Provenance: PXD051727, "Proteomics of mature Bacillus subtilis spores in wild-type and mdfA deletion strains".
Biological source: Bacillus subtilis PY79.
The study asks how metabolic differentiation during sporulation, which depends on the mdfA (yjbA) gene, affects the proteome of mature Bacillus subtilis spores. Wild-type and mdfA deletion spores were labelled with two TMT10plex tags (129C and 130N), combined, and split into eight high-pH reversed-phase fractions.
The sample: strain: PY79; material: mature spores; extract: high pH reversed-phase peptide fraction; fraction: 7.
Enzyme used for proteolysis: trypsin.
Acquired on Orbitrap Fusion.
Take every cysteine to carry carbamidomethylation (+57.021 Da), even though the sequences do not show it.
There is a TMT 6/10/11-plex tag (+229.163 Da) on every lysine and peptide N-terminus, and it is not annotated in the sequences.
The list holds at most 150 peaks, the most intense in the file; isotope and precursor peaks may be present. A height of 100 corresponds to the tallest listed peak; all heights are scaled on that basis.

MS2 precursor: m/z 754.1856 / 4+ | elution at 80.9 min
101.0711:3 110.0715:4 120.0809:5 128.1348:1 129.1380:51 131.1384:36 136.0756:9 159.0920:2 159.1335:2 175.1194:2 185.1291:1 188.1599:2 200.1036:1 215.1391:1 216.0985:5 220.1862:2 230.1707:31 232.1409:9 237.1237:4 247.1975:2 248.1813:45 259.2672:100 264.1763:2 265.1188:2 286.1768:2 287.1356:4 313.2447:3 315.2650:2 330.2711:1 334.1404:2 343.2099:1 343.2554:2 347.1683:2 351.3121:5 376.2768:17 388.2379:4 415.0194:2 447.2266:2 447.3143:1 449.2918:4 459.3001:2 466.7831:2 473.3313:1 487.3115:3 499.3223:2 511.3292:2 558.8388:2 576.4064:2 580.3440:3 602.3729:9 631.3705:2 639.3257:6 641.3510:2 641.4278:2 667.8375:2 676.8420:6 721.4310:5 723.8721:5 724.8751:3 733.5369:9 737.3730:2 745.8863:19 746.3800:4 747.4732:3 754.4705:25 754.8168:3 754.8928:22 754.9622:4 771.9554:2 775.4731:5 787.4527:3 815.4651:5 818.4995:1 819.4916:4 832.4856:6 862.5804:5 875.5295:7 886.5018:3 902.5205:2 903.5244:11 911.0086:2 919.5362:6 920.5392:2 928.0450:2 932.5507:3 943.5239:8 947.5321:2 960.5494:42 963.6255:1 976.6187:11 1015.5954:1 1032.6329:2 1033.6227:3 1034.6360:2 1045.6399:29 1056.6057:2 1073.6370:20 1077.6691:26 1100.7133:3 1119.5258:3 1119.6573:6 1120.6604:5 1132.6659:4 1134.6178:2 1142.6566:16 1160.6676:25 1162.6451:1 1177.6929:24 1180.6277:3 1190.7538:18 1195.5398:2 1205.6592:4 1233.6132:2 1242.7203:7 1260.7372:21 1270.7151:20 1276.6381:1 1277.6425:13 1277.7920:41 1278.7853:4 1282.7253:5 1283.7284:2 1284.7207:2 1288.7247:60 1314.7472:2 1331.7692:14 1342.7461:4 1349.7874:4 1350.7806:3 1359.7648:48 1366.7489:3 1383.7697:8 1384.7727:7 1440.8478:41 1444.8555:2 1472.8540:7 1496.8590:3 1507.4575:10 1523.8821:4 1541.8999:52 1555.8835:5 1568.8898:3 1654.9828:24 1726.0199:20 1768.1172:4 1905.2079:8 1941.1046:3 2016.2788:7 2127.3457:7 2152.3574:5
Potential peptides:
- RFLEGAGLSQAITYSLTNEKK [99%]
Molecular formula: C127[13C]12H228N31[15N]3O39
Error: -2.8 ppm
Share of listed intensity explained: 61%
Bond coverage: 18 of 20
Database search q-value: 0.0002
Protein: Phenylalanine--tRNA ligase beta subunit (pheT, P17922)
Position in protein: 508-528
Species: Bacillus subtilis
Precursor neutral mass: 3012.713 Da
Stretches of unproven order: F2-E4
Interpreted peaks: {"376.2768": "y1", "733.5369": "y2", "862.5804": "y3", "976.6187": "y4", "1077.6691": "y5", "1190.7538": "y6", "1277.7920": "y7", "1440.8478": "y8", "1541.8999": "y9", "1654.9828": "y10", "1726.0199": "y11", "1941.1046": "y13", "1314.7472": "y20(2+)", "775.4731": "b4", "388.2379": "b4(2+)", "832.4856": "b5", "903.5244": "b6", "960.5494": "b7", "1073.6370": "b8", "1160.6676": "b9", "1288.7247": "b10", "1359.7648": "b11", "1472.8540": "b12", "787.4527": "b13(2+)", "1523.8821": "y9-18", "819.4916": "y10-17(2+)", "815.4651": "b5-17", "886.5018": "b6-17", "943.5239": "b7-17", "1056.6057": "b8-17", "1142.6566": "b9-18", "1270.7151": "b10-18", "1342.7461": "b11-17", "1555.8835": "b13-18", "747.4732": "a4", "875.5295": "a6", "932.5507": "a7", "1045.6399": "a8", "1132.6659": "a9", "1260.7372": "a10", "1331.7692": "a11", "1444.8555": "a12", "185.1291": "int. AI", "200.1036": "int. QA", "215.1391": "int. IT", "216.0985": "int. SQ", "237.1237": "int. TY-28", "265.1188": "int. TY", "286.1768": "int. AIT", "287.1356": "int. SQA", "447.2266": "int. FLEG", "487.3115": "int. EK", "101.0711": "imm(Q)", "120.0809": "imm(F)", "136.0756": "imm(Y)", "230.1707": "whole tag", "128.1348": "reporter", "129.1380": "reporter", "131.1384": "reporter", "1278.7853": "y7+i"}